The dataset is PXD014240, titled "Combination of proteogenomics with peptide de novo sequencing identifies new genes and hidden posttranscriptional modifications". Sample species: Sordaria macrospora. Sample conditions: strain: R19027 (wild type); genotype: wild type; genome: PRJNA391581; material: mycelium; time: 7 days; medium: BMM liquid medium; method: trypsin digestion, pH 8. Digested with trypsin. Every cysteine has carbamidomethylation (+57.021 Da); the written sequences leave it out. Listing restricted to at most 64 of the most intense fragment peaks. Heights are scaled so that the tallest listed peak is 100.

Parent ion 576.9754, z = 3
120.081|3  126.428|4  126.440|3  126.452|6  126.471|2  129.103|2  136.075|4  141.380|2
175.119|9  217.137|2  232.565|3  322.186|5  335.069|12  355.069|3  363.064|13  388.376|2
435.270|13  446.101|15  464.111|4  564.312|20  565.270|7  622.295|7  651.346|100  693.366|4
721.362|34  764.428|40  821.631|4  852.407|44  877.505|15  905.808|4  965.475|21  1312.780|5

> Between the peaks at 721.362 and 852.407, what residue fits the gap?
gap=131.045; residue=methionine (M); residue mass=131.040

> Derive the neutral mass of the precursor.
1727.904 Da, calculated as (m/z − 1.00728) × 3.

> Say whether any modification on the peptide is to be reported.
No modifications to list.

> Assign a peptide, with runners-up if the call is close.
ADQHLGVMLLSEIFR - 0.99

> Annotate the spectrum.
651.35 = y5, 852.41 = b8, 764.43 = y6, 721.36 = b7, 965.48 = b9, 564.31 = y4, 877.51 = y7, 435.27 = y3, 175.12 = y1, 565.27 = b5, 622.30 = b6, 322.19 = y2, 693.37 = a7, 120.08 = imm(F)

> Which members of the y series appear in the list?
y1, y2, y3, y4, y5, y6 and y7.

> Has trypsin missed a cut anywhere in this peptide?
There are none.